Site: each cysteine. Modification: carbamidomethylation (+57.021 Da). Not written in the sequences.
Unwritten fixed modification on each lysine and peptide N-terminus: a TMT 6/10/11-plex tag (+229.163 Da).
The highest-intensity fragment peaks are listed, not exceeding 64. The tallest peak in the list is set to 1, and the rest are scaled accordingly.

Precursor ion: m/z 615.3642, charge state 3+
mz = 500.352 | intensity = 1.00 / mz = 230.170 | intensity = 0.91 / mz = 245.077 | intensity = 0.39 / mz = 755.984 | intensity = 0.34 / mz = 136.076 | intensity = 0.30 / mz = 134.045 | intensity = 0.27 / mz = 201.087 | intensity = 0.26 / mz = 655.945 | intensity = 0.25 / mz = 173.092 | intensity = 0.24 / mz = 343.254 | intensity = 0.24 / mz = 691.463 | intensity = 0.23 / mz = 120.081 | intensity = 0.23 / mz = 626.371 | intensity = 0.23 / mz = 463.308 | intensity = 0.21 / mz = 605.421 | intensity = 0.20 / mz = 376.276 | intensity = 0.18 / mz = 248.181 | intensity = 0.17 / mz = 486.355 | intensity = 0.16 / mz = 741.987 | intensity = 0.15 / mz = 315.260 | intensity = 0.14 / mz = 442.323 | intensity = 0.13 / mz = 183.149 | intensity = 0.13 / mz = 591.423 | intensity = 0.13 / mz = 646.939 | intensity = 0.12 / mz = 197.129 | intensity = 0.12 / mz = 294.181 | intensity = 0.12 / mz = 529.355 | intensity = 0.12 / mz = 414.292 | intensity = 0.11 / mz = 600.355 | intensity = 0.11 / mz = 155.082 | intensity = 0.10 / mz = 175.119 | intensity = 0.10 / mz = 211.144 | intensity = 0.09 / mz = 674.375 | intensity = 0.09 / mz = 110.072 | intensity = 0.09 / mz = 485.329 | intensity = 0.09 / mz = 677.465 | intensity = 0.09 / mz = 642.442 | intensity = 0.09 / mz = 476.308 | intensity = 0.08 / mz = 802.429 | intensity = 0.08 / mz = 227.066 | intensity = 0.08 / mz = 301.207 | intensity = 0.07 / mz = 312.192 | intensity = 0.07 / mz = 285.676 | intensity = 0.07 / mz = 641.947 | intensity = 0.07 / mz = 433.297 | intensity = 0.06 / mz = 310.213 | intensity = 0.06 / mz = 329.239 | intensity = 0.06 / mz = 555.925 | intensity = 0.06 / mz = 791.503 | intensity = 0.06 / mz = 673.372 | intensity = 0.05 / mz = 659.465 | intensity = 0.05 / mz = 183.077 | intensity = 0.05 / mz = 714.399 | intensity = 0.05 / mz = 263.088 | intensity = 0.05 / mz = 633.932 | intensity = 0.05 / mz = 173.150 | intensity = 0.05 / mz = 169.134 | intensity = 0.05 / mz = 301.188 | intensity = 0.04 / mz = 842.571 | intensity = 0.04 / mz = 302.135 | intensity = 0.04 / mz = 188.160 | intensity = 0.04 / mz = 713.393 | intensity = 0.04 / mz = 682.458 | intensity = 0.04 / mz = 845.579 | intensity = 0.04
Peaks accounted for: 134.045 = y1, 230.170 = tag ion, 245.077 = y2-H2O, 263.088 = y2, 294.181 = int. PLT-H2O, 302.135 = int. TAE, 312.192 = int. PLT, 315.260 = a1, 343.254 = b1, 442.323 = b2, 500.352 = b5++, 529.355 = b3, 605.421 = b7++, 642.442 = b4, 646.939 = b8-H2O++, 655.945 = b8++, 682.458 = b9-H2O++, 691.463 = b9++, 755.984 = b10++, 791.503 = b11++
Peptide call: IVSIKPLTAEAED
Est. probability: 99%
Molecular formula: C77[13C]8H144N16[15N]2O26 | Monoisotopic mass: 1843.0708 Da | Species: Synechococcus elongatus | Measured neutral mass: 1843.071 Da | Order not fixed by the main ion series: P6-L7

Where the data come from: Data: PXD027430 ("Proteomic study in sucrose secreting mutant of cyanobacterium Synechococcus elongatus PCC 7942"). Sample from Synechococcus elongatus PCC 7942 = FACHB-805. Recorded for this sample: strain: PCC 7942. Proteins were digested with trypsin. The mass spectrometer was Q Exactive HF.